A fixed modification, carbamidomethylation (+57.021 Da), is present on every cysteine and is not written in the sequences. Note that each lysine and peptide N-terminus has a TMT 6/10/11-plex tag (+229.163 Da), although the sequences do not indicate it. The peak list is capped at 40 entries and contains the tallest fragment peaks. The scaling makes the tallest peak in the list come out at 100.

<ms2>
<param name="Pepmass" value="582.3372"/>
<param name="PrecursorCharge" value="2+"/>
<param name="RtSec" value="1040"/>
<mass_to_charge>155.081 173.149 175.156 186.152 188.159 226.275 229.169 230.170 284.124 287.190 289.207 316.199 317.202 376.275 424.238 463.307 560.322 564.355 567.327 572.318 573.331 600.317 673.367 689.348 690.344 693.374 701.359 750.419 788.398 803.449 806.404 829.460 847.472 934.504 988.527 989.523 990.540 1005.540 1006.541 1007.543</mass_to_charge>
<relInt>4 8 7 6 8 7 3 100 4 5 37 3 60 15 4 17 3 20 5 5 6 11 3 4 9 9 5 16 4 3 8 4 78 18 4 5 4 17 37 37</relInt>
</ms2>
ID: SPGETSK
Confidence in the match: 70%
Other candidates: n/a
What each peak is: int. PG (155.081), cleaved tag (230.170), int. PGE (284.124), a(1) (289.207), b(1) (317.202), y(1) (376.275), y(6)++ (424.238), y(2) (463.307), y(3) (564.355), precursor-H2O++ (573.331), b(4) (600.317), a(5) (673.367), b(5) (701.359), y(5) (750.419), b(6) (788.398), y(6)-H2O (829.460), y(6) (847.472)

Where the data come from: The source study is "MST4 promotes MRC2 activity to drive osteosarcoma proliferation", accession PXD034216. The analysed material came from Homo sapiens. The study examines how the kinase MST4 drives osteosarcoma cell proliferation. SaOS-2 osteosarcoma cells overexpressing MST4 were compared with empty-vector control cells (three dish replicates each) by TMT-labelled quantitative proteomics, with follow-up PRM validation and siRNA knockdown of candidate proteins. Conditions of this sample: strain: SaOS-2; material: osteosarcoma cells; tmt mix: MST4 overexpression and empty vector control, three replicates each. Cleaved with trypsin. The instrument was Orbitrap Fusion, and the fragmentation method was HCD.